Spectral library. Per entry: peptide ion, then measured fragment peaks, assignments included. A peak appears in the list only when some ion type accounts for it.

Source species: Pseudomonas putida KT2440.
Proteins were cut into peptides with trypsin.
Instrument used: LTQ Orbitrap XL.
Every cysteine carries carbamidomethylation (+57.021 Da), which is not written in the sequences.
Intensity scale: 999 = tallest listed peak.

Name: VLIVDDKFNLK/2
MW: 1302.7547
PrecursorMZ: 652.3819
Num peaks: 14
129.102 90 y1-H2O+
147.112 77 y1+
185.164 864 a2+
213.158 999 b2+
326.242 208 b3+
489.762 131 y8++
521.306 23 y4+
546.305 339 y9++
602.848 79 y10++
649.396 49 y5+
764.424 73 y6+
879.450 350 y7+
978.519 492 y8+
1091.602 318 y9+
Confidence in the match: near certain, 99%